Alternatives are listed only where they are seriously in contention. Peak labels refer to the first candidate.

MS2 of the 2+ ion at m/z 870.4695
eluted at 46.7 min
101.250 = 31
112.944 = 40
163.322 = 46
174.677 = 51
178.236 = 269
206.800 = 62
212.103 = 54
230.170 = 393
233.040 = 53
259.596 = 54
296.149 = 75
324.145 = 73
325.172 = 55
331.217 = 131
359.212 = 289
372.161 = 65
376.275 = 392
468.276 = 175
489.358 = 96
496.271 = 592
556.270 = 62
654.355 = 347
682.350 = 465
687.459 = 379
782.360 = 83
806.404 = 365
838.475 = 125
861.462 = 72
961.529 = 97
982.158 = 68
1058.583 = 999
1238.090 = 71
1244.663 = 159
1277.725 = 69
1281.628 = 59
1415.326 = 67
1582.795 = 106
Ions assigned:
ion	m/z
internal PN	212.103
whole tag	230.170
internal HW-CO	296.149
internal HW	324.145
a1	331.217
b1	359.212
y1	376.275
a2	468.276
y2	489.358
b2	496.271
a3	654.355
b3	682.350
y4	687.459
prec-H2O^2+	861.462
y6	961.529
y7	1058.583
y8	1244.663
Possible peptides: {"(tmt)-EHWPNC(cam)PTIK(tmt)": "99%"}
Chemical formula: C73[13C]8H124N18[15N]2O20S; Calculated monoisotopic mass: 1738.9231 Da; Explained intensity: 73%; From protein: Cathepsin B (CTSB, A0ABI7WT34); Location: 88-97; Order taken from the database: N5-C6, P7-T8

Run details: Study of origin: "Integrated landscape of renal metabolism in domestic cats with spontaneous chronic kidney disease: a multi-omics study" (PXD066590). organism=Felis catus. Proteins were cut into peptides with trypsin. Note that the instrument was Orbitrap Fusion Lumos.